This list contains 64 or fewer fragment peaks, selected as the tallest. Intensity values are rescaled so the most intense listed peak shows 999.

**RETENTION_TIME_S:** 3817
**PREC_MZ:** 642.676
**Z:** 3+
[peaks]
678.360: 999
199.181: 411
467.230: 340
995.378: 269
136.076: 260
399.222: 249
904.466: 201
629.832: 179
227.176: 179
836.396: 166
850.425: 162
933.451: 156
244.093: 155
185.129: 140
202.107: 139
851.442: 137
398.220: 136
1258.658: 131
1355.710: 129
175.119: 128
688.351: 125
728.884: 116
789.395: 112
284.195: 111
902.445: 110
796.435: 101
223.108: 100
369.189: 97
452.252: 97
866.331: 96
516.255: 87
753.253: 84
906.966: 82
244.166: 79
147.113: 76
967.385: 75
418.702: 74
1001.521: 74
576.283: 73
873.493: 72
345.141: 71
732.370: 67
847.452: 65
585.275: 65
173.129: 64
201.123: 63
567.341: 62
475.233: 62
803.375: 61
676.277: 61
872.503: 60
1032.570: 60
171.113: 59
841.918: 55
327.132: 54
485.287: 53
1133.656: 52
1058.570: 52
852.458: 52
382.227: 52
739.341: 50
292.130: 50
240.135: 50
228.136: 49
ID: ILNETPPEKGPWIFER
Confidence in the match: confident
Modified residues: none | Elemental formula: C90H136N22O25 | Explained intensity: 40% | Backbone bonds with an ion: 9 of 15 | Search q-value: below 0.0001 | Residues whose order the peaks leave open: N3-E4, P7-E8, P11-E15
Explained peaks:
y1+ 175.119
y6+ 847.452
y7+ 904.466
y8+ 1032.570
y10+ 1258.658
y10++ 629.832
y11+ 1355.710
y11++ 678.360
y12++ 728.884
y14++ 850.425
y15++ 906.966
b2+ 227.176
y14-NH3++ 841.918
b4-H2O+ 452.252
a2+ 199.181
internal NET-H2O 327.132
internal NET 345.141
internal WIFE 576.283

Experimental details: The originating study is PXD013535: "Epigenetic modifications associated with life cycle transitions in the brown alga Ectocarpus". Taxonomy: Ectocarpus siliculosus. Cleaved with trypsin. The spectra come from Q Exactive HF-X, and fragmentation was by HCD.